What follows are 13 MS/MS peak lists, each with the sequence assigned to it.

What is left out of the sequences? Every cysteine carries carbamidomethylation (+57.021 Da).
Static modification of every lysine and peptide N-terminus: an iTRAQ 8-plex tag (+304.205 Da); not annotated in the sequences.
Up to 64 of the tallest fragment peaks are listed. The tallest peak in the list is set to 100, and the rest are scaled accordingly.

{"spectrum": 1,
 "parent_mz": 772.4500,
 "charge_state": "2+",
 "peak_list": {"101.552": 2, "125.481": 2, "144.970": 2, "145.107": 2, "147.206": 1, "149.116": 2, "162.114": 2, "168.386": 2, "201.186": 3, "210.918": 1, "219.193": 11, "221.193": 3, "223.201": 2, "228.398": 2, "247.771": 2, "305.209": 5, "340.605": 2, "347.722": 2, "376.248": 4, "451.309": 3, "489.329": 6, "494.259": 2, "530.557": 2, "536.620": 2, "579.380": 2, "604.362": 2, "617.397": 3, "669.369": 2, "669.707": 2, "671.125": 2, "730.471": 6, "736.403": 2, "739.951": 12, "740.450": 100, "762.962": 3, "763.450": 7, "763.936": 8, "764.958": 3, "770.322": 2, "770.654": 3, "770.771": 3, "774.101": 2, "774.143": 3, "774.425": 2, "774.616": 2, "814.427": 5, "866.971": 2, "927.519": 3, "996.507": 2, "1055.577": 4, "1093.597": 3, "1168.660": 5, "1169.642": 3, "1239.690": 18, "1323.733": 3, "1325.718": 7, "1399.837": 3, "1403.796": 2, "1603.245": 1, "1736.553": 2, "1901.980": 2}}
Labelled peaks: 814.43 = y_4 | 927.52 = y_5 | 1055.58 = y_6 | 1168.66 = y_7 | 376.25 = b_1 | 489.33 = b_2 | 617.40 = b_3 | 730.47 = b_4 | 1093.60 = b_7 | 763.45 = precursor-H2O(2+) | 763.94 = precursor-NH3(2+)
Candidate peptides:
1. ALQISM[+15.9949]EK - very strong, 99%
Theoretical neutral mass: 1542.8901 Da; Cleavages seen: 5 of 7; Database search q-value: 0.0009; Measured neutral mass: 1542.885 Da

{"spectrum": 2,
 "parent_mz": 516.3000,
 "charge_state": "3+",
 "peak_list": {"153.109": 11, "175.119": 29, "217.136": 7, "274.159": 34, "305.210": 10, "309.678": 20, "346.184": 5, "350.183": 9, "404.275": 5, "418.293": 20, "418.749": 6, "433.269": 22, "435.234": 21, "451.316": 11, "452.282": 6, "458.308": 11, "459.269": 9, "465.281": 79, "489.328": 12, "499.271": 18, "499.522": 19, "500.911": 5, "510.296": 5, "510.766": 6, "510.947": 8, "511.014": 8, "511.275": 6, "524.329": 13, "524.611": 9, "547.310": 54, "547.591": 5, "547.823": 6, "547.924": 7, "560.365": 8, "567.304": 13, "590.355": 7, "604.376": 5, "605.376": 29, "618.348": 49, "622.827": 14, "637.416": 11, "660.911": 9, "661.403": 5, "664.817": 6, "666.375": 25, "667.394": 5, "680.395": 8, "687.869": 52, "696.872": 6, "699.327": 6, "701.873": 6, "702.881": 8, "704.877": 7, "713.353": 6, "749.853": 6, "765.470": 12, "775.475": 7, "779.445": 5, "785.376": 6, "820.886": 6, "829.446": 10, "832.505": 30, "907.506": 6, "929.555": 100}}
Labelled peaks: 175.12 = y_1 | 458.31 = y_4 | 605.38 = y_5 | 775.48 = y_7 | 832.51 = y_8 | 929.56 = y_9 | 465.28 = y_9(2+) | 433.27 = b_1 | 547.31 = b_2 | 618.35 = b_3 | 829.45 = b_6 | 590.36 = a_3 | 510.30 = precursor-H2O(3+) | 305.21 = tag ion
Candidate peptides:
1. QNAPGGLFALVR - strong, 90%
Theoretical neutral mass: 1545.8934 Da; Cleavages seen: 9 of 11; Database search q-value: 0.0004; Measured neutral mass: 1545.878 Da

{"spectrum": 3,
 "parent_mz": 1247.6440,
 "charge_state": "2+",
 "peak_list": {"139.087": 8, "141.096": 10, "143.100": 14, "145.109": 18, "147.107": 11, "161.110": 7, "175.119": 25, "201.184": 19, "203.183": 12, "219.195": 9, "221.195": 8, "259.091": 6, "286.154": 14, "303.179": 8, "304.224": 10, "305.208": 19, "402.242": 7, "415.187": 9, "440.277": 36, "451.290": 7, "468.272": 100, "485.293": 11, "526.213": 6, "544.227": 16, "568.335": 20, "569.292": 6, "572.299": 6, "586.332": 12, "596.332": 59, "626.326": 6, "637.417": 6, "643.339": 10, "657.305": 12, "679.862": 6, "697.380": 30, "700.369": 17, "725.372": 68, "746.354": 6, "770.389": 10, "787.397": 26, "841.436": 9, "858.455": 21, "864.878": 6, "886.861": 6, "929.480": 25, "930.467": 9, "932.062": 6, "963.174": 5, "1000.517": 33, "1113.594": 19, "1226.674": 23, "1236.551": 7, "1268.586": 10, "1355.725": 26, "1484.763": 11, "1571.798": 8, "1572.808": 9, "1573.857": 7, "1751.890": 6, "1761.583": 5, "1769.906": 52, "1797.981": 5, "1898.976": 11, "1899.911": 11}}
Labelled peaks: 175.12 = y_1 | 303.18 = y_2 | 402.24 = y_3 | 586.33 = y_5 | 700.37 = y_7 | 787.40 = y_8 | 858.46 = y_9 | 929.48 = y_10 | 1000.52 = y_11 | 1113.59 = y_12 | 1226.67 = y_13 | 1355.73 = y_14 | 1484.76 = y_15 | 1571.80 = y_16 | 1769.91 = y_18 | 1898.98 = y_19 | 468.27 = b_1 | 596.33 = b_2 | 725.37 = b_3 | 1268.59 = b_8 | 286.15 = y_2-NH3 | 626.33 = y_6-NH3 | 770.39 = y_8-NH3 | 1751.89 = y_18-H2O | 440.28 = a_1 | 568.34 = a_2 | 697.38 = a_3 | 259.09 = EE internal | 544.23 = PTSEE internal | 657.31 = PTSEEL internal | 1572.81 = y_16 isotope
Candidate peptides:
1. YQEPTSEELLAAASGGPSVQR - very strong, 99%
Theoretical neutral mass: 2493.2654 Da; Cleavages seen: 17 of 20; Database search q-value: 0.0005; Measured neutral mass: 2493.273 Da

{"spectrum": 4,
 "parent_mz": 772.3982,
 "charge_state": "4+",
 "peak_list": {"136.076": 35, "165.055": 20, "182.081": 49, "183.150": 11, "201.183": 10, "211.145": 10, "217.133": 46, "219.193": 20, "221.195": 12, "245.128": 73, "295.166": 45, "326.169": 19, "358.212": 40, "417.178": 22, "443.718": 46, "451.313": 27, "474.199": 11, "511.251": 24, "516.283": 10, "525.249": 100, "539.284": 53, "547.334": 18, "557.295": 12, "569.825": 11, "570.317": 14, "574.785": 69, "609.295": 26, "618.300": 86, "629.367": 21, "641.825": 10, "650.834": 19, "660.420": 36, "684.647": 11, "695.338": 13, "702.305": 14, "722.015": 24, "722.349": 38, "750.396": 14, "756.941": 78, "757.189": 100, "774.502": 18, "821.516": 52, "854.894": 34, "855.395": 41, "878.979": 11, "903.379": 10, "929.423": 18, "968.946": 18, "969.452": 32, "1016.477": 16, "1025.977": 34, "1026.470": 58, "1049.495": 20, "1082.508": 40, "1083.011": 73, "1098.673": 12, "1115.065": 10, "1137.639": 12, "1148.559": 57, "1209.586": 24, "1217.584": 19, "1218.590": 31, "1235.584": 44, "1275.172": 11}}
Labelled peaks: 182.08 = y_1 | 295.17 = y_2 | 539.28 = y_4 | 557.30 = b_2 | 443.72 = b_5(2+) | 1049.50 = b_6 | 525.25 = b_6(2+) | 1148.56 = b_7 | 574.79 = b_7(2+) | 1235.58 = b_8 | 618.30 = b_8(2+) | 695.34 = b_10(2+) | 854.89 = b_13(2+) | 968.95 = b_15(2+) | 1025.98 = b_16(2+) | 1082.51 = b_17(2+) | 1217.58 = b_8-H2O | 609.30 = b_8-H2O(2+) | 1209.59 = b_20-NH3(2+) | 183.15 = LP-CO internal | 211.15 = LP internal | 217.13 = PF-CO internal | 245.13 = PF internal | 358.21 = LPF internal | 417.18 = PGFD internal | 474.20 = PGFDG internal | 136.08 = Imm-Y | 855.40 = b_13(2+) isotope | 969.45 = b_15(2+) isotope | 1026.47 = b_16(2+) isotope | 1083.01 = b_17(2+) isotope
Candidate peptides:
1. HDSQNYVSPGFDGLDNLITGLPFLY - strong, 90%
Theoretical neutral mass: 3085.5340 Da; Cleavages seen: 13 of 24; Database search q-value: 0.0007; Measured neutral mass: 3085.564 Da

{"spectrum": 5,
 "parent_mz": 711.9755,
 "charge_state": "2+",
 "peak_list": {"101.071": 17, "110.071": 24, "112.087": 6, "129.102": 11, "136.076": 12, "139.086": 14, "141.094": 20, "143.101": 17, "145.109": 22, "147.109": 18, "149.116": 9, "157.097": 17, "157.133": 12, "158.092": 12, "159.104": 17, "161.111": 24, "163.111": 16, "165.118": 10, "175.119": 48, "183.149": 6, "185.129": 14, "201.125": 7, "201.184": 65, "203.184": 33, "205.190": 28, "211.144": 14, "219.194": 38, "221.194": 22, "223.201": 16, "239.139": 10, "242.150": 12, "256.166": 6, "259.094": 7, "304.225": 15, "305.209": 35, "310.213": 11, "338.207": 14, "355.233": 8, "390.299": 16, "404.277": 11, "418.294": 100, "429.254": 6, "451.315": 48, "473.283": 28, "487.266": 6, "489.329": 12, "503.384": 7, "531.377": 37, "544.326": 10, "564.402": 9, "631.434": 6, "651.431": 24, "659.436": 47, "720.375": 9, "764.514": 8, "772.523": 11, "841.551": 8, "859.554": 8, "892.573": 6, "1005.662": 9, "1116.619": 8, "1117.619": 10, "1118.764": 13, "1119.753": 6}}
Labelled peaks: 451.32 = y_1 | 564.40 = y_2 | 651.43 = y_3 | 764.51 = y_4 | 892.57 = y_5 | 1005.66 = y_6 | 418.29 = b_1 | 531.38 = b_2 | 659.44 = b_3 | 772.52 = b_4 | 859.55 = b_5 | 841.55 = b_5-H2O | 390.30 = a_1 | 503.38 = a_2 | 631.43 = a_3 | 355.23 = LQI internal | 101.07 = Imm-Q | 305.21 = tag ion
Candidate peptides:
1. LLQISLK - very strong, 99%
Theoretical neutral mass: 1421.9431 Da; Cleavages seen: 6 of 6; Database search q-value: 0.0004; Measured neutral mass: 1421.936 Da

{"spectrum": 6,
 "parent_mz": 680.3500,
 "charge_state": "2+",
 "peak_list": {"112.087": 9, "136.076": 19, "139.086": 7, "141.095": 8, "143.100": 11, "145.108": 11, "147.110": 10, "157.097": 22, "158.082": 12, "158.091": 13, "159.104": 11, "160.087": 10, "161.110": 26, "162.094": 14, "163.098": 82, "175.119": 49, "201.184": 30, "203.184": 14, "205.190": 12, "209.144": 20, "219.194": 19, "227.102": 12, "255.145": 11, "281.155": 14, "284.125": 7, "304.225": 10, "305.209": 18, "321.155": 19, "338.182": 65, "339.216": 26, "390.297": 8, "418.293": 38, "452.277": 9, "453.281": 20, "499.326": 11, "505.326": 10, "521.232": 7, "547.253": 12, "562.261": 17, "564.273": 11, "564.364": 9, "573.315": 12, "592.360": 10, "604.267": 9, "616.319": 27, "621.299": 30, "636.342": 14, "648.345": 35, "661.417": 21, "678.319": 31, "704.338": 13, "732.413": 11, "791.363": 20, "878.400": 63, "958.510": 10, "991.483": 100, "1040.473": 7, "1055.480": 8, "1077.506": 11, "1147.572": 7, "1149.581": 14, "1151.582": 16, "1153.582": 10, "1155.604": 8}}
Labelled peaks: 175.12 = y_1 | 338.18 = y_2 | 564.27 = y_4 | 621.30 = y_5 | 418.29 = b_1 | 505.33 = b_2 | 592.36 = b_3 | 158.09 = y_1-NH3 | 321.16 = y_2-NH3 | 547.25 = y_4-NH3 | 604.27 = y_5-NH3 | 704.34 = y_6-CH4SO | 791.36 = y_7-CH4SO | 878.40 = y_8-CH4SO | 732.41 = b_5-CH4SO | 958.51 = b_7-CH4SO | 390.30 = a_1 | 564.36 = a_3 | 648.35 = precursor-CH4SO(2+) | 284.13 = GPE internal | 112.09 = Imm-R-NH3 | 136.08 = Imm-Y
Candidate peptides:
1. LSSM[+15.9949]GPEYR - very strong, 99%
Theoretical neutral mass: 1358.6807 Da; Cleavages seen: 7 of 8; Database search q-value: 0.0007; Measured neutral mass: 1358.685 Da

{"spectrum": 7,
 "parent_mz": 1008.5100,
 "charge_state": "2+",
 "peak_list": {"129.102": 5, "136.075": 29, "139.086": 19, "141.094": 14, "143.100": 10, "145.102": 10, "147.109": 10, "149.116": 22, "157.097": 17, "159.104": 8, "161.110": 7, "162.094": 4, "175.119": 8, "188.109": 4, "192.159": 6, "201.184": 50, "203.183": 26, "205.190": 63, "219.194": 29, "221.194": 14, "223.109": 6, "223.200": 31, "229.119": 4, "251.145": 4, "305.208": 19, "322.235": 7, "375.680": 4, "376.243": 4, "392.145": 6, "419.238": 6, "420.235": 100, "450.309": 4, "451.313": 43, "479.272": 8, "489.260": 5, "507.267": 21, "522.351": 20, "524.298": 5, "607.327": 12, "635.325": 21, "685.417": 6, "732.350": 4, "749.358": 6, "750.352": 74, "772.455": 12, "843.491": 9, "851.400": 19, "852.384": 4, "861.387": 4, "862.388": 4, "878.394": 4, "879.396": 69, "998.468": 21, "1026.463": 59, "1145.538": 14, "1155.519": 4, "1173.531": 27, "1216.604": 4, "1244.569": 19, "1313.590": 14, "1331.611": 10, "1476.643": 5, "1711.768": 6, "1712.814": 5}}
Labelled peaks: 451.31 = y_1 | 522.35 = y_2 | 685.42 = y_3 | 772.46 = y_4 | 843.49 = y_5 | 420.24 = b_1 | 507.27 = b_2 | 635.33 = b_3 | 750.35 = b_4 | 879.40 = b_5 | 1026.46 = b_6 | 1173.53 = b_7 | 1244.57 = b_8 | 1331.61 = b_9 | 489.26 = b_2-H2O | 732.35 = b_4-H2O | 861.39 = b_5-H2O | 1155.52 = b_7-H2O | 1313.59 = b_9-H2O | 1476.64 = b_10-H2O | 479.27 = a_2 | 607.33 = a_3 | 851.40 = a_5 | 998.47 = a_6 | 1145.54 = a_7 | 392.15 = DEF internal | 136.08 = Imm-Y | 862.39 = b_5-H2O isotope
Candidate peptides:
1. DSQDEFFASYAK - very strong, 99%
Theoretical neutral mass: 2015.0097 Da; Cleavages seen: 11 of 11; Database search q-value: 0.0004; Measured neutral mass: 2015.005 Da

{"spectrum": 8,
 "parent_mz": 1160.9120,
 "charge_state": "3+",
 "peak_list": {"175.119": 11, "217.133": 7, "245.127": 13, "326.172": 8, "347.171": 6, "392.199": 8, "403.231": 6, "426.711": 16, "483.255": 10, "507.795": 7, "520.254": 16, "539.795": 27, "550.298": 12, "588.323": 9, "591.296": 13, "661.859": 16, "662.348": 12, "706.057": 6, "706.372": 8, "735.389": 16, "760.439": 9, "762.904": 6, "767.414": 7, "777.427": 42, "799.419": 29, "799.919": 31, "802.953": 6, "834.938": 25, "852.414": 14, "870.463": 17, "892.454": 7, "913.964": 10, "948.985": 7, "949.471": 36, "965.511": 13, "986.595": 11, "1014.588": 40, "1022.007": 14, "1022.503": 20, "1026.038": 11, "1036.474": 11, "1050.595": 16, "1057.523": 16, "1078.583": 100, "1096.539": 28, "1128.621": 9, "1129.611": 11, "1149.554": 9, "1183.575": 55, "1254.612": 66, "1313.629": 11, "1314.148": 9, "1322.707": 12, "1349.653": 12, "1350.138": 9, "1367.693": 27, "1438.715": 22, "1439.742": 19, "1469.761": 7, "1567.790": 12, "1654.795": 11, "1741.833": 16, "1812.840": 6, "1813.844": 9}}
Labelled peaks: 175.12 = y_1 | 403.23 = y_3 | 550.30 = y_4 | 777.43 = y_7 | 892.45 = y_8 | 949.47 = y_9 | 1096.54 = y_10 | 1183.58 = y_11 | 1254.61 = y_12 | 1367.69 = y_13 | 1438.72 = y_14 | 1567.79 = y_15 | 1654.80 = y_16 | 1741.83 = y_17 | 852.41 = b_4 | 426.71 = b_4(2+) | 965.51 = b_5 | 483.26 = b_5(2+) | 1078.58 = b_6 | 539.80 = b_6(2+) | 588.32 = b_7(2+) | 1322.71 = b_8 | 661.86 = b_8(2+) | 1469.76 = b_9 | 735.39 = b_9(2+) | 799.42 = b_10(2+) | 834.94 = b_11(2+) | 870.46 = b_12(2+) | 913.96 = b_13(2+) | 1022.01 = b_15(2+) | 1057.52 = b_16(2+) | 1014.59 = b_6-CH4SO | 948.99 = b_14-NH3(2+) | 1050.60 = a_6 | 217.13 = PF-CO internal | 245.13 = PF internal | 347.17 = FQA internal | 392.20 = PFF internal | 520.25 = PFFQ internal | 799.92 = b_10(2+) isotope | 1022.50 = b_15(2+) isotope
Candidate peptides:
1. RM[+15.9949]EDLIPFFQAASSEALASFGDGAVFVER - very strong, 99%
Theoretical neutral mass: 3479.7338 Da; Cleavages seen: 22 of 28; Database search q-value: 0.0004; Measured neutral mass: 3479.714 Da

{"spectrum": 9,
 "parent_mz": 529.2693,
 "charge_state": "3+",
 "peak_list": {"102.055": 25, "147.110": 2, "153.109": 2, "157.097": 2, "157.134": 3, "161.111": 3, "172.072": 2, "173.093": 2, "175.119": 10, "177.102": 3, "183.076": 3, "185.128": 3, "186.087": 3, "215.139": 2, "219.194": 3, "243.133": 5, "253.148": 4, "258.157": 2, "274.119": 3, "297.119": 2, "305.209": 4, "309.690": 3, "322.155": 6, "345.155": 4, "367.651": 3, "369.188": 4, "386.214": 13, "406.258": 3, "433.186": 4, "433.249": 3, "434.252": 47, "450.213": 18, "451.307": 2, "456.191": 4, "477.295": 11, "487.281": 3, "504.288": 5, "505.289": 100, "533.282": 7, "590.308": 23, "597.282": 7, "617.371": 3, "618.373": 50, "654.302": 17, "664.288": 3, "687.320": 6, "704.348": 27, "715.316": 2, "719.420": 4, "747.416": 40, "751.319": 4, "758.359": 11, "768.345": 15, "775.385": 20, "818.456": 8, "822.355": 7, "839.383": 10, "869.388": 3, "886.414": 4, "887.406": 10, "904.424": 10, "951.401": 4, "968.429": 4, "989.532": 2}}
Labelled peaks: 175.12 = y_1 | 322.16 = y_2 | 450.21 = y_3 | 597.28 = y_4 | 654.30 = y_5 | 768.35 = y_6 | 839.38 = y_7 | 968.43 = y_8 | 434.25 = b_1 | 505.29 = b_2 | 618.37 = b_3 | 747.42 = b_4 | 818.46 = b_5 | 258.16 = y_2-CH4SO | 386.21 = y_3-CH4SO | 433.19 = y_3-NH3 | 533.28 = y_4-CH4SO | 590.31 = y_5-CH4SO | 704.35 = y_6-CH4SO | 751.32 = y_6-NH3 | 775.39 = y_7-CH4SO | 822.36 = y_7-NH3 | 904.42 = y_8-CH4SO | 951.40 = y_8-NH3 | 487.28 = b_2-H2O | 406.26 = a_1 | 477.30 = a_2 | 719.42 = a_4 | 157.13 = AL-CO internal | 172.07 = NG internal | 185.13 = AL internal | 186.09 = AN internal | 215.14 = LE-CO internal | 243.13 = LE internal | 102.06 = Imm-E
Candidate peptides:
1. EALEANGFQM[+15.9949]R - very strong, 99%
Theoretical neutral mass: 1584.7873 Da; Cleavages seen: 10 of 10; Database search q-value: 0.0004; Measured neutral mass: 1584.786 Da

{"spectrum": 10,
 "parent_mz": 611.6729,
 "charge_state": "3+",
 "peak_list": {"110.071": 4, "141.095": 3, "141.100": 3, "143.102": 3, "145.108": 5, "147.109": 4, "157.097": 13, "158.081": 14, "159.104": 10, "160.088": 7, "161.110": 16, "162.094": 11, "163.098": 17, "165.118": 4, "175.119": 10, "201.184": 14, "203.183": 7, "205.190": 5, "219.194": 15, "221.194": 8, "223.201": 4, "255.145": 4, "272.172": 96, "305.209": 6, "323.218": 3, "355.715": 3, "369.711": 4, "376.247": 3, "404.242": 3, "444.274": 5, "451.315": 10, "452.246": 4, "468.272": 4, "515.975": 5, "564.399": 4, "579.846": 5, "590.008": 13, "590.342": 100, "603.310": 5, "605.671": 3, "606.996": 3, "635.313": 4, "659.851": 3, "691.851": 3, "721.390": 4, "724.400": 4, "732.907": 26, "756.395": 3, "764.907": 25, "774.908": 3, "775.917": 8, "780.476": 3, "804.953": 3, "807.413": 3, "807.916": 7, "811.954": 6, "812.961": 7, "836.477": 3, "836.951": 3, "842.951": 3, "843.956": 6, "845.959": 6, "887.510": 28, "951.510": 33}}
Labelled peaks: 451.32 = y_1 | 564.40 = y_2 | 780.48 = y_4 | 468.27 = b_1 | 369.71 = b_3(2+) | 635.31 = b_8(2+) | 691.85 = b_9(2+) | 721.39 = b_3-NH3 | 590.34 = precursor-CH4SO(3+) | 605.67 = precursor-H2O(3+) | 305.21 = tag ion
Candidate peptides:
1. YNRPM[+15.9949]ASELK - strong, 90%
Theoretical neutral mass: 1832.0076 Da; Cleavages seen: 5 of 9; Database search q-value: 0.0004; Measured neutral mass: 1831.997 Da

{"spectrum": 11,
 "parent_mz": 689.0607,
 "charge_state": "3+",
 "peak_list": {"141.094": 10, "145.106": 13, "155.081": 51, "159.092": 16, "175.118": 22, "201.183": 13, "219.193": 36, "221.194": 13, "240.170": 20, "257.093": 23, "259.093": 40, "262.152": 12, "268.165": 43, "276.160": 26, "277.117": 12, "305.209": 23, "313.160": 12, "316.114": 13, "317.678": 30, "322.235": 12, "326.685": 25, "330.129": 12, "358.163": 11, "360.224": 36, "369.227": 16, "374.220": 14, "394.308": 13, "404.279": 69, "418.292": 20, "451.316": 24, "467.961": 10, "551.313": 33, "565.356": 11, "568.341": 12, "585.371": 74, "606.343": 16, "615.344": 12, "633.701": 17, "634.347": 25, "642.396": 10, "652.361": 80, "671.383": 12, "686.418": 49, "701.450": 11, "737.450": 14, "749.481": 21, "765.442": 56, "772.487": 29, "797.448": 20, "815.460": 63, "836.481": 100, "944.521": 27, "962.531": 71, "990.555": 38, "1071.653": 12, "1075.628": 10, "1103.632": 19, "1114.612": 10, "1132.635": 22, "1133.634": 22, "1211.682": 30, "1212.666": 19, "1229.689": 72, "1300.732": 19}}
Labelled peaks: 175.12 = y_1 | 262.15 = y_2 | 585.37 = y_5 | 686.42 = y_6 | 815.46 = y_7 | 962.53 = y_8 | 1075.63 = y_9 | 1132.64 = y_10 | 1229.69 = y_11 | 615.34 = y_11(2+) | 1300.73 = y_12 | 404.28 = b_1 | 551.31 = b_2 | 652.36 = b_3 | 765.44 = b_4 | 836.48 = b_5 | 990.56 = b_7 | 1103.63 = b_8 | 568.34 = y_5-NH3 | 797.45 = y_7-H2O | 944.52 = y_8-H2O | 1114.61 = y_10-H2O | 1211.68 = y_11-H2O | 1212.67 = y_11-NH3 | 606.34 = y_11-H2O(2+) | 634.35 = b_3-H2O | 701.45 = b_4-CH4SO | 772.49 = b_5-CH4SO | 737.45 = a_4 | 155.08 = PG internal | 268.17 = PGL internal | 277.12 = FE internal | 305.21 = tag ion | 1133.63 = y_10 isotope
Candidate peptides:
1. VM[+15.9949]TIAPGLFETPLLSR - very strong, 99%
Theoretical neutral mass: 2064.1596 Da; Cleavages seen: 13 of 15; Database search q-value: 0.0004; Measured neutral mass: 2064.160 Da

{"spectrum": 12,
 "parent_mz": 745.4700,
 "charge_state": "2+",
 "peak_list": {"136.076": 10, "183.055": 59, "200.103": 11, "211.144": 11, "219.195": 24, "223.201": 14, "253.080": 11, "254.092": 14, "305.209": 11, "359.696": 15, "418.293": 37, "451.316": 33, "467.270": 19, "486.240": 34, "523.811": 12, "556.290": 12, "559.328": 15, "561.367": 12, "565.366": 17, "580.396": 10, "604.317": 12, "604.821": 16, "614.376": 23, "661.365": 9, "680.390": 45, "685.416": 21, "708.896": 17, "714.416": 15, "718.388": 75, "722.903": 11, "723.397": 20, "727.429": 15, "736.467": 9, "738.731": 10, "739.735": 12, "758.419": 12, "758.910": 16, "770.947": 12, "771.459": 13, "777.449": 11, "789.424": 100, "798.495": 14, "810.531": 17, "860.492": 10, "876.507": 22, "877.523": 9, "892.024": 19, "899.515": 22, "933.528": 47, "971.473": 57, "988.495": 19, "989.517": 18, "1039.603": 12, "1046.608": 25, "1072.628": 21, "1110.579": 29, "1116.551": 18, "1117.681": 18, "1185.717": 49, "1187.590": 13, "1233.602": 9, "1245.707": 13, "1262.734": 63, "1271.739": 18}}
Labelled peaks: 451.32 = y_1 | 810.53 = y_4 | 1072.63 = y_6 | 418.29 = b_1 | 565.37 = b_2 | 680.39 = b_3 | 1039.60 = b_6 | 736.47 = precursor-H2O(2+) | 305.21 = tag ion
Candidate peptides:
1. LFDVLFK - strong, 90%
Theoretical neutral mass: 1488.9166 Da; Cleavages seen: 4 of 6; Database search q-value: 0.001; Measured neutral mass: 1488.925 Da

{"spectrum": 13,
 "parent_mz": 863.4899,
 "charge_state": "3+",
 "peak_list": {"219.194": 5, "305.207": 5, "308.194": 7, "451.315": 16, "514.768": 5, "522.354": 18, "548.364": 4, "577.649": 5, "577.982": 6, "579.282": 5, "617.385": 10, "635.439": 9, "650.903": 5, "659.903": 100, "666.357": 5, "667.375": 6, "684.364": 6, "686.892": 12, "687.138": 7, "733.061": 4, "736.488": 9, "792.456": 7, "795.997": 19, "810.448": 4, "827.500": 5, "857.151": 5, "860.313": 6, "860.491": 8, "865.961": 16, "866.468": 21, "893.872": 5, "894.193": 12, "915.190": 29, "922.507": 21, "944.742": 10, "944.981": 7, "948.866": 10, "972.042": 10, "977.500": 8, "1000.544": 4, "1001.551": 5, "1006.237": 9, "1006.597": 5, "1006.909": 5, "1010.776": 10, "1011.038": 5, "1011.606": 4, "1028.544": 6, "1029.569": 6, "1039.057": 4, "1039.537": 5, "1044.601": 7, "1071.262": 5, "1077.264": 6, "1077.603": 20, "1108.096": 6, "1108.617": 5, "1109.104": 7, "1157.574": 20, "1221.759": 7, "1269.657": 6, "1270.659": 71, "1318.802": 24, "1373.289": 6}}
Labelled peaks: 451.32 = y_1 | 522.35 = y_2 | 635.44 = y_3 | 736.49 = y_4 | 1011.61 = y_6 | 1221.76 = y_8 | 1318.80 = y_9 | 659.90 = y_9(2+) | 667.38 = b_3 | 1028.54 = b_6 | 1157.57 = b_7 | 1270.66 = b_8 | 650.90 = y_9-H2O(2+) | 1000.54 = a_6 | 308.19 = LPP internal
Candidate peptides:
1. FSQVFDELPPLFQTLAK - very strong, 99%
Theoretical neutral mass: 2587.4511 Da; Cleavages seen: 10 of 16; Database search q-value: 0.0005; Measured neutral mass: 2587.448 Da

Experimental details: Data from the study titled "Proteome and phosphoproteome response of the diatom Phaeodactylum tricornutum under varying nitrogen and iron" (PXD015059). The origin of the sample is Phaeodactylum tricornutum. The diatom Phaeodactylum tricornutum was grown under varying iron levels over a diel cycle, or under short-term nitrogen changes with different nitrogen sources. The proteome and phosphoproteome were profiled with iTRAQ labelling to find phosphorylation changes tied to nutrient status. enzyme=trypsin. Data were collected on LTQ Orbitrap Velos.